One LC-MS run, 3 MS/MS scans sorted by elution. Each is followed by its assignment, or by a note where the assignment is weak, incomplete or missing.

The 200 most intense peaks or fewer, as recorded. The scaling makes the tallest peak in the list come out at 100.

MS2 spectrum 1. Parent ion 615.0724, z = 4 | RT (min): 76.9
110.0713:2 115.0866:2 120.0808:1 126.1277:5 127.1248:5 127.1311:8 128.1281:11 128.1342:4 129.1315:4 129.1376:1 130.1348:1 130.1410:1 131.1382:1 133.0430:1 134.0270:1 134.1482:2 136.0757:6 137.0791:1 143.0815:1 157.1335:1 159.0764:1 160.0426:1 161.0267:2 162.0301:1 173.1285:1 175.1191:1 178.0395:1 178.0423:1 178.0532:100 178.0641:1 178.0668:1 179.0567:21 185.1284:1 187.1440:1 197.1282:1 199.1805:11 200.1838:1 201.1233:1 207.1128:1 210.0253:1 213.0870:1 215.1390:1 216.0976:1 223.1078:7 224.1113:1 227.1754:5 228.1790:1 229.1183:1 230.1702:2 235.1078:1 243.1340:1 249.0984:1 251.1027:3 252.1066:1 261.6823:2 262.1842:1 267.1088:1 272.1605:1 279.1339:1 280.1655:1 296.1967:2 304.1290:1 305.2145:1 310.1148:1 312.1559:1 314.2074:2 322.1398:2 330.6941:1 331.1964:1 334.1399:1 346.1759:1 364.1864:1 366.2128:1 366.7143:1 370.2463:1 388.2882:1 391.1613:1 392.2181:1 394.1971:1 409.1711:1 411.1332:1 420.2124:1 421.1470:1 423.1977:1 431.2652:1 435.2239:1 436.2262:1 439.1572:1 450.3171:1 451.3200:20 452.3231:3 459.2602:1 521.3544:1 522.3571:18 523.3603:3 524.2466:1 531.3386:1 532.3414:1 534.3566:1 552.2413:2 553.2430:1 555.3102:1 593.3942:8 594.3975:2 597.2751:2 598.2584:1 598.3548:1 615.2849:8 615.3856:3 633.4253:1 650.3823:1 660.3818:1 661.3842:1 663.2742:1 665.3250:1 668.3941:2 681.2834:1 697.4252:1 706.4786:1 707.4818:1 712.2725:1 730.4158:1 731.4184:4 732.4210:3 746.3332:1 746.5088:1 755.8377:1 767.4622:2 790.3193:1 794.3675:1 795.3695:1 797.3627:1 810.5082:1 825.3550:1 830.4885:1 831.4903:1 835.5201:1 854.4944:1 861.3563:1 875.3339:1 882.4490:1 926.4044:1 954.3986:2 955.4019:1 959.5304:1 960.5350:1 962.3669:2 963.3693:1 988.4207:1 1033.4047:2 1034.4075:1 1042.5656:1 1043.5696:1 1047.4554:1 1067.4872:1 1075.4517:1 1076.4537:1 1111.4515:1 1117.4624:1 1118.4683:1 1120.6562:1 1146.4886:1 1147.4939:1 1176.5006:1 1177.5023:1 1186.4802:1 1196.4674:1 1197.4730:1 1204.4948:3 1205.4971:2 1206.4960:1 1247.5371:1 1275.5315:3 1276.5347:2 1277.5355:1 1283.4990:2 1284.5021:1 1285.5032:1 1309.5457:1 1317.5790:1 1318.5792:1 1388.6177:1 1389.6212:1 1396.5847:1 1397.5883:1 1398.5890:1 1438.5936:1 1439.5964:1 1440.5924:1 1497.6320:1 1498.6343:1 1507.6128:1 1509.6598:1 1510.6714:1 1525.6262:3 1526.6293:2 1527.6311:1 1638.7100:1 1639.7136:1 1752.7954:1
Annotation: y1 = 451.3200; y2 = 522.3571; tag reporter = 128.1281; a2 = 199.1805; y3 = 593.3942; tag reporter = 127.1311; imm(Y) = 136.0757; tag reporter = 127.1248; tag reporter = 126.1277; b2 = 227.1754; tag reporter = 129.1315; tag reporter = 128.1342; y2 isotope = 523.3603; y1 isotope = 452.3231; tag reporter = 134.1482; imm(H) = 110.0713; b3 = 314.2074; internal-SYA = 322.1398; y2++ = 261.6823; b3-H2O = 296.1967; y3 isotope = 594.3975; intact tag = 305.2145; tag reporter = 130.1348; y4 = 706.4786; tag reporter = 129.1376; imm(C(cam)) = 133.0430; tag reporter = 131.1382; a2 isotope = 200.1838; internal-LSYA = 435.2239; internal-LSY-H2O = 346.1759; internal-SYA-H2O = 304.1290; internal-HGD = 310.1148; tag reporter = 130.1410; b2 isotope = 228.1790; b4-H2O = 459.2602; b13 = 1509.6598; internal-LSY = 364.1864; imm(Y) isotope = 137.0791; internal-EHGD = 439.1572; internal-HGDL = 423.1977; y4 isotope = 707.4818; b13-H2O++ = 746.3332; internal-SYAS = 409.1711; y5 = 835.5201; y8 = 1120.6562; b13 isotope = 1510.6714; y2++ isotope = 262.1842; internal-LSYA isotope = 436.2262; internal-SYC[Carbamidomethyl] = 411.1332
Sequences that fit:
1) LLSYASYC[Carbamidomethyl]IEHGDLELAAK[TMTpro]: 90%

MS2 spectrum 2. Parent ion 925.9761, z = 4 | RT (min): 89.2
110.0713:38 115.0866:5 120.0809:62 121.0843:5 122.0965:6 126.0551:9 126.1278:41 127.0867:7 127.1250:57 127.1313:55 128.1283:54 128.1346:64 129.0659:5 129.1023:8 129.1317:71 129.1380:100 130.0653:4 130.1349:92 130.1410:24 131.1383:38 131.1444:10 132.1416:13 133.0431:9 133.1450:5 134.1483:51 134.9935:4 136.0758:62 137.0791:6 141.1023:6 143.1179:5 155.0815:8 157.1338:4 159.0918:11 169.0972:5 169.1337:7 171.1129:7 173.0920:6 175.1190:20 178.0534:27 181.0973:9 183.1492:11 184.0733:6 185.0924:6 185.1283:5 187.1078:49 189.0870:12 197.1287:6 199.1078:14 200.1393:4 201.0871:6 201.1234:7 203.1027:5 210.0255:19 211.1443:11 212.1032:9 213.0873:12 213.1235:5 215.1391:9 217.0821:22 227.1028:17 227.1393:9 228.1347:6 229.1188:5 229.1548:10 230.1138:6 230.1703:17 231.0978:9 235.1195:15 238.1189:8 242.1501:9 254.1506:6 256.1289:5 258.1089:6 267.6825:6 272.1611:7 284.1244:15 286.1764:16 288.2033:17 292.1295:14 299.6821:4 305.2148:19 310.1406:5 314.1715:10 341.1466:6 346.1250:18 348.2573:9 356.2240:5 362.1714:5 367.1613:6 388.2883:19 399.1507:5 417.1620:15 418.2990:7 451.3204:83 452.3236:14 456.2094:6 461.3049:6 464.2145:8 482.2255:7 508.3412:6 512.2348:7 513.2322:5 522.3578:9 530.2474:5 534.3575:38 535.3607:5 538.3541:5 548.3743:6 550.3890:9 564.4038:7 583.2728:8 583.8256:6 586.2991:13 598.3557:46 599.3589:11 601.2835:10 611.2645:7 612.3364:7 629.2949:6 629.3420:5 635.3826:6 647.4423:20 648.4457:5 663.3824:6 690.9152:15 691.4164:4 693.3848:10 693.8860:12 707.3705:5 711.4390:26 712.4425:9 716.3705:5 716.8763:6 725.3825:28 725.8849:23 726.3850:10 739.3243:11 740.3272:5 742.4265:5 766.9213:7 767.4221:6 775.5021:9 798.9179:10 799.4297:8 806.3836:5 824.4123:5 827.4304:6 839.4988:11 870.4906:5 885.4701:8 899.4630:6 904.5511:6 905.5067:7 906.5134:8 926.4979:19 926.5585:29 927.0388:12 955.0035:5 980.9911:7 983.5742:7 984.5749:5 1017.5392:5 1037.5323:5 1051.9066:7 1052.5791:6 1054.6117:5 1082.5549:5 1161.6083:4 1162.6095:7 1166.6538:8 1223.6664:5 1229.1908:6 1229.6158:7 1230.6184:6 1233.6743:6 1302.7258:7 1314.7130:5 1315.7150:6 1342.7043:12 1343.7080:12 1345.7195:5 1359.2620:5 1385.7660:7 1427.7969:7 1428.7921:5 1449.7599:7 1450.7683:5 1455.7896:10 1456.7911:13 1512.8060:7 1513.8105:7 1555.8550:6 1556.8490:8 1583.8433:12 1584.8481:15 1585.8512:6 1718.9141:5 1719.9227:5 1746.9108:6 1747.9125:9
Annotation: tag reporter = 129.1380; tag reporter = 130.1349; y1 = 451.3204; tag reporter = 129.1317; tag reporter = 128.1346; imm(F) = 120.0809; imm(Y) = 136.0758; tag reporter = 127.1250; tag reporter = 127.1313; tag reporter = 128.1283; tag reporter = 134.1483; y2 = 598.3557; tag reporter = 126.1278; tag reporter = 131.1383; y2-CH4SO = 534.3575; y10++ = 725.3825; y3 = 711.4390; tag reporter = 130.1410; y10++ isotope = 725.8849; b2 = 217.0821; y3-CH4SO = 647.4423; intact tag = 305.2148; b3 = 346.1250; b4 = 417.1620; internal-PEG = 284.1244; b15 isotope = 1584.8481; internal-GAY = 292.1295; y1 isotope = 452.3236; tag reporter = 132.1416; b13 isotope = 1456.7911; b15 = 1583.8433; a2 = 189.0870; y10-CH4SO++ isotope = 693.8860; b12 = 1342.7043; b12 isotope = 1343.7080; y4 = 839.4988; y2 isotope = 599.3589; b13 = 1455.7896; internal-EAL = 314.1715; y11++ = 798.9179; tag reporter = 131.1444; b6 = 601.2835; y10-CH4SO++ = 693.3848; y10++ 2nd isotope = 726.3850; y3 isotope = 712.4425; y4-CH4SO = 775.5021; internal-LGA = 242.1501; b16 isotope = 1747.9125; internal-AYQT = 464.2145; a15 isotope = 1556.8490; b6-H2O = 583.2728; internal-GPT-H2O = 238.1189; b14 isotope = 1513.8105; internal-PEGPT = 482.2255; y10 = 1449.7599; b5-H2O = 512.2348; b14 = 1512.8060; internal-PEGPTE = 611.2645; a13 = 1427.7969; b11 = 1229.6158; y10-CH4SO = 1385.7660; y11-CH4SO++ = 766.9213; y8++ = 612.3364; y11-CH4SO++ isotope = 767.4221; b15 2nd isotope = 1585.8512; a12 isotope = 1315.7150; a15 = 1555.8550; y7++ = 583.8256; y2-CH4SO++ = 267.6825; b11 isotope = 1230.6184; internal-PTEQ = 456.2094; y10-NH3++ = 716.8763; b16 = 1746.9108; imm(Y) isotope = 137.0791; a13 isotope = 1428.7921; y8 = 1223.6664; y3-CH4SO isotope = 648.4457; a12 = 1314.7130; y10 isotope = 1450.7683; internal-PRDFLL = 742.4265; a16 isotope = 1719.9227; b10 = 1082.5549; y2-CH4SO isotope = 535.3607; imm(F) isotope = 121.0843; y3++ = 356.2240; tag reporter = 133.1450; b5 = 530.2474; internal-GPT = 256.1289; b4-H2O = 399.1507; a16 = 1718.9141; internal-PRDFL = 629.3420; y2++ = 299.6821
Sequences that fit:
1) SEEALALPRDFLLGAYQTEFPEGPTEQLM[Oxidation]K[TMTpro]: 99%

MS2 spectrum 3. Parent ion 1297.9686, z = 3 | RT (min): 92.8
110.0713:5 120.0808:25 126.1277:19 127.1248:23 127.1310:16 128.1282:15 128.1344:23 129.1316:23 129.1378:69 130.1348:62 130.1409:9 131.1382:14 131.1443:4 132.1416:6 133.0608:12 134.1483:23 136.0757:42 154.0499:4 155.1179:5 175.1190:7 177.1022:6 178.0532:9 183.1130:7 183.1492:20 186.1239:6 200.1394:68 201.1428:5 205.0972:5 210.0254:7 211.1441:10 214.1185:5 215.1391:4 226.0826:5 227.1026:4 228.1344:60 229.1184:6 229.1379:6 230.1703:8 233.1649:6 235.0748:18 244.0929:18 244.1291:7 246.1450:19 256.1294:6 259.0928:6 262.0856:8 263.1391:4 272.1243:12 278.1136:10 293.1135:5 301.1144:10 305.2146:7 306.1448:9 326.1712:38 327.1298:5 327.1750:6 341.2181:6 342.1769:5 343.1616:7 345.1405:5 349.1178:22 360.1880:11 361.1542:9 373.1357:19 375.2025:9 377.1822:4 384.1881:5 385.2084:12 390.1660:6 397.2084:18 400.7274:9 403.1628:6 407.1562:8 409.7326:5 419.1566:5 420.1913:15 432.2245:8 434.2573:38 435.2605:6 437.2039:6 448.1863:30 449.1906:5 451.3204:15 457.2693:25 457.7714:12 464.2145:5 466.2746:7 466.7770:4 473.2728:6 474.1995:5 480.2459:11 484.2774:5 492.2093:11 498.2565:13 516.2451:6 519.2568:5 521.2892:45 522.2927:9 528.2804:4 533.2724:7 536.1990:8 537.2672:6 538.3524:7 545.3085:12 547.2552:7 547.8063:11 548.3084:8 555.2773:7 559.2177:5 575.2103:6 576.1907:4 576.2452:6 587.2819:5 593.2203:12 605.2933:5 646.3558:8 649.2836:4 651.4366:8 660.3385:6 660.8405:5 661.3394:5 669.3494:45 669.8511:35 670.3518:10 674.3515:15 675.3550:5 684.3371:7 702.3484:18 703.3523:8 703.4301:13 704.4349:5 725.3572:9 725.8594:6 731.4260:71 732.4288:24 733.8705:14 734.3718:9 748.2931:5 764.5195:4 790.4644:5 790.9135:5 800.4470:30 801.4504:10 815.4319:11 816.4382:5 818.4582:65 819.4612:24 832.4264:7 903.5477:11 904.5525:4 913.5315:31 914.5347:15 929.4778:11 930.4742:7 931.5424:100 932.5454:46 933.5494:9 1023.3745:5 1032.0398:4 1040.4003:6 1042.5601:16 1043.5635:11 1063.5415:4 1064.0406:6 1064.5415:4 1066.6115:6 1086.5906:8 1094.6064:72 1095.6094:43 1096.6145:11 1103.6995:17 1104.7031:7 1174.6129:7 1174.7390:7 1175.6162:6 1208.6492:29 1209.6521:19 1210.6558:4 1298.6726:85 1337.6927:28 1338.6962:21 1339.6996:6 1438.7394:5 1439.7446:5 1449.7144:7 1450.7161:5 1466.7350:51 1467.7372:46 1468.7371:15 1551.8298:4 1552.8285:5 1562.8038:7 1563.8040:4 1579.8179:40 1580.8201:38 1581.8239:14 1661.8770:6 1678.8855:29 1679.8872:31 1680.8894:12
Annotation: b6 = 931.5424; b7 = 1094.6064; b4 = 731.4260; tag reporter = 129.1378; b5 = 818.4582; tag reporter = 130.1348; y2-H2O = 228.1344; b10 = 1466.7350; b10 isotope = 1467.7372; b6 isotope = 932.5454; b2 = 521.2892; b7 isotope = 1095.6094; imm(Y) = 136.0757; b11 = 1579.8179; b11 isotope = 1580.8201; b1 = 434.2573; b6-H2O = 913.5315; b12 isotope = 1679.8872; b5-H2O = 800.4470; b12 = 1678.8855; b8 = 1208.6492; b9 = 1337.6927; imm(F) = 120.0808; b4 isotope = 732.4288; b5 isotope = 819.4612; tag reporter = 129.1316; tag reporter = 128.1344; tag reporter = 127.1248; tag reporter = 134.1483; b9 isotope = 1338.6962; internal-PL-CO = 183.1492; tag reporter = 126.1277; y2 = 246.1450; b8 isotope = 1209.6521; internal-NEE = 373.1357; internal-NE = 244.0929; tag reporter = 127.1310; b6-H2O isotope = 914.5347; tag reporter = 128.1282; b10 2nd isotope = 1468.7371; b11 2nd isotope = 1581.8239; tag reporter = 131.1382; a4 = 703.4301; b12 2nd isotope = 1680.8894; internal-SPLS = 385.2084; b7 2nd isotope = 1096.6145; a6 = 903.5477; y3 = 360.1880; internal-QGD = 301.1144; b5-H2O isotope = 801.4504; internal-PL = 211.1441; internal-YN = 278.1136; b2 isotope = 522.2927; internal-TGF = 306.1448; tag reporter = 130.1409; internal-FIN = 375.2025; b6 2nd isotope = 933.5494; internal-YNEE = 536.1990; internal-GFIN = 432.2245; internal-YNE = 407.1562; b10-NH3 = 1449.7144; b11-NH3 = 1562.8038; intact tag = 305.2146; y3-NH3 = 343.1616; y8-NH3 = 832.4264; y2-NH3 = 229.1184; a7 = 1066.6115; b9 2nd isotope = 1339.6996; internal-INI = 341.2181; internal-EE = 259.0928; y6-NH3 = 660.3385; y4 = 473.2728; internal-NV-CO = 186.1239; tag reporter = 132.1416; internal-GF-CO = 177.1022; b1 isotope = 435.2605; y2-H2O isotope = 229.1379; a10 = 1438.7394; internal-YE = 293.1135; a11 isotope = 1552.8285; internal-NV = 214.1185; internal-GF = 205.0972; internal-NE-H2O = 226.0826; y3-H2O = 342.1769; b10-NH3 isotope = 1450.7161; a5 = 790.4644; internal-DATG = 345.1405; a4 isotope = 704.4349; a10 isotope = 1439.7446; y6-NH3 isotope = 661.3394; a6 isotope = 904.5525; a11 = 1551.8298; tag reporter = 131.1443; b11-NH3 isotope = 1563.8040; internal-ATGF = 377.1822; b8 2nd isotope = 1210.6558
Sequences that fit:
1) [TMTpro]-ESPLSLYNEELVSMNVQGDYEP[Oxidation]IDATGFININ: 70%
2) [TMTpro]-ESPLSLYNEELVSM[Oxidation]NVQGDYEPIDATGFININ: 15%
3) [TMTpro]-ESPLSLYNEELVSM[Oxidation]NVQGYDEPIDATGFININ: 5%

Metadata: The study's record names Acyrthosiphon pisum and Mus musculus. Sample details: material: tissue membrane protein fraction (pooled TMT mix of six tissues); tmt channels: kidney, heart, brain, liver, brown adipose tissue, white adipose tissue (2 replicates each), tissue mixture; extract: SDC-ACE enriched de-palmitoylated peptides; method: TMTpro labelling, high pH RP fractionation, Orbitrap Exploris 480, HCD; fraction: high pH fraction 04. Proteolysis: trypsin. The method of fragmentation was HCD.